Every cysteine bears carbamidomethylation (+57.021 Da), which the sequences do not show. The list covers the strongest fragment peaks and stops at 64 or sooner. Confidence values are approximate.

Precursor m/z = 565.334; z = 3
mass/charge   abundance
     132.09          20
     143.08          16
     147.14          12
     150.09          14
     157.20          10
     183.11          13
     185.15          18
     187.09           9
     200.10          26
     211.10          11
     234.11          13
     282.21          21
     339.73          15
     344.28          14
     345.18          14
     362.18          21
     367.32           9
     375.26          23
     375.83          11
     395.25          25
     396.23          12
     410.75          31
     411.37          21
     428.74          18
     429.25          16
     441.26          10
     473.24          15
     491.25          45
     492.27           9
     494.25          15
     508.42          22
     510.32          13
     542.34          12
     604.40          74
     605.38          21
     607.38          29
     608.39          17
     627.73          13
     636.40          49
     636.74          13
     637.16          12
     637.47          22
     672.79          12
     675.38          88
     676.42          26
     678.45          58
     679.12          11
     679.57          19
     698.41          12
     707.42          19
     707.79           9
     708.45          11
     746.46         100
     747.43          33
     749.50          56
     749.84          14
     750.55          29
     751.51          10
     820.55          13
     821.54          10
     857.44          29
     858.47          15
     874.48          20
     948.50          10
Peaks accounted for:
- y1, 147.14
- a2, 183.11
- b2, 211.10
- y2, 234.11
- y3-17, 345.18
- y3, 362.18
- a4, 367.32
- b8^2+, 375.26
- b4, 395.25
- b9^2+, 410.75
- y9^2+ or y4-18, 473.24
- y4, 491.25
- y4 isotope, 492.27
- b5, 508.42
- b11^2+, 510.32
- y5, 604.40
- y5 isotope, 605.38
- b6, 607.38
- y6, 675.38
- y6 isotope, 676.42
- b7, 678.45
- y7, 746.46
- y7 isotope, 747.43
- b8, 749.50
- b9, 820.55
- y8, 874.48
- b10, 948.50
Peptide call: IPIAIVAAAQAAIEQSK
Confidence in the match: very strong, 98%
Not ruled out: none found
Molecular formula: C76H132N20O23 | Theoretical neutral mass: 1692.9774 Da | Explained intensity: 57% | Bonds covered: 14 of 16 | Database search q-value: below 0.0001 | From protein: pyruvate, phosphate dikinase (Nmar_0951, A9A2D6) | Protein positions: 869-885 | Species: Nitrosopumilus maritimus | Neutral mass: 1692.980 Da

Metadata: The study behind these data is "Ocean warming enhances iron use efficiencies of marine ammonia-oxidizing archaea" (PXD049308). Sample species: Nitrosopumilus maritimus SCM1. Conditions of this sample: strain: SCM1; material: whole cells; medium: trace metal clean medium with 1 mM ammonia. The peptides come from proteins digested with trypsin. Instrument of acquisition: Orbitrap Fusion. Fragments were measured at unit resolution, so match them within 0.5 m/z.